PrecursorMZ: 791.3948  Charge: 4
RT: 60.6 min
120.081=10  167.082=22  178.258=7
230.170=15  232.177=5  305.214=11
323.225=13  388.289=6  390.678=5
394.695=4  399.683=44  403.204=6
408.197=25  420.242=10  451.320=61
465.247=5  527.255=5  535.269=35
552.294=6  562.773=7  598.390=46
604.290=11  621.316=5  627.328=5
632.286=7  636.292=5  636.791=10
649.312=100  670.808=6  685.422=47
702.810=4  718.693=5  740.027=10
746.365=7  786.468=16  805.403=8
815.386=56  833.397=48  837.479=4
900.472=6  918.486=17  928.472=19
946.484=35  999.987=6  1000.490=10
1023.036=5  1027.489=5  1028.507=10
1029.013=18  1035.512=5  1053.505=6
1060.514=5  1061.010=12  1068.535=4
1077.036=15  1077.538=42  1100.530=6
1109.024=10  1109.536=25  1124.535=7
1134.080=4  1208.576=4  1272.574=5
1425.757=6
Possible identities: {"(tmtpro)-DDNPSLPPFERPEAEAM(ox)C(cam)TSFK(tmtpro)": "high, 99%"}
Modifications: a TMTpro tag on the N-terminus, oxidation on M17, carbamidomethylation on C18 and a TMTpro tag on K22
Molecular formula: C125[13C]14H214N30[15N]4O45S2
Precursor mass error: +6.5 ppm
Share of listed intensity explained: 65%
Organism: Mus musculus
Peak assignments: y(1) 451.320, y(2) 598.390, y(3) 685.422, y(4) 786.468, y(15) 2+ 1060.514, b(1) 420.242, b(2) 535.269, b(3) 649.312, b(4) 746.365, b(5) 833.397, b(6) 946.484, b(15) 2+ 999.987, b(16) 2+ 1035.512, b(17) 2+ 1109.024, y(15)-CH4SO 2+ 1028.507, b(3)-NH3 632.286, b(5)-H2O 815.386, b(6)-H2O 928.472, a(3) 621.316, a(5) 805.403, a(6) 918.486, internal PPFER 627.328, immonium F 120.081, whole tag 305.214, b(15) 2+ isotope 1000.490, y(15)-CH4SO 2+ isotope 1029.013, y(15) 2+ isotope 1061.010, b(17) 2+ isotope 1109.536

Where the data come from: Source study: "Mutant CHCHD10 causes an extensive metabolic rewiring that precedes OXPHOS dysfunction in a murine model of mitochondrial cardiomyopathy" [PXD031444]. The sample originates from Mus musculus. Recorded for this sample: material: heart. The proteins were cleaved with trypsin. Tandem mass spectra were obtained on Orbitrap Fusion Lumos by means of HCD fragmentation.